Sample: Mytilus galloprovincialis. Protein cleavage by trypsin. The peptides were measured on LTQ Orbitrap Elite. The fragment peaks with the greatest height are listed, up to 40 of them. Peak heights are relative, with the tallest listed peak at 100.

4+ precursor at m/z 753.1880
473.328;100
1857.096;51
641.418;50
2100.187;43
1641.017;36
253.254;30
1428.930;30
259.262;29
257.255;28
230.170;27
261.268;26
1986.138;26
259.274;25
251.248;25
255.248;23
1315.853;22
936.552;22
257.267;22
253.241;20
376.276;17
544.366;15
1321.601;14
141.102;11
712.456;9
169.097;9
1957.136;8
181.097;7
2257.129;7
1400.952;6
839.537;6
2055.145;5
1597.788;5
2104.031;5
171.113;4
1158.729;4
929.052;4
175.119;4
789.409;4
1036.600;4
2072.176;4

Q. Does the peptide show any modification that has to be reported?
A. Modified: yes (a TMT 6/10/11-plex tag on the N-terminus, a TMT 6/10/11-plex tag on K1, a TMT 6/10/11-plex tag on K5 and a TMT 6/10/11-plex tag on K19).

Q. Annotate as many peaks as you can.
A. 376.276 is y1+ +K[TMT6plex], 473.328 is y2+ +P, 544.366 is y3+ +A, 641.418 is y4+ +P, 712.456 is y5+ +A, 1315.853 is b5+, 1428.930 is b6+ +I, 1641.017 is b8+ +PD, 1857.096 is b10+ +TD, 929.052 is b10++, 1986.138 is b11+ +E, 2100.187 is b12+ +N, 1400.952 is a6+, 2072.176 is a12+, 141.102 is int(AP-CO), 169.097 is int(AP), 230.170 is cleaved tag

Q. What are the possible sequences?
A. [TMT6plex]-K[TMT6plex]EELK[TMT6plex]IPDTDENPTAPAPK[TMT6plex], 0.99

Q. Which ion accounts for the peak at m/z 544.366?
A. The ion y3+ gives the peak at m/z 544.366; it corresponds to the last 3 residues (APK), charge 1+.

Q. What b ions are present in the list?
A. b5, b6, b8, b10, b11 and b12.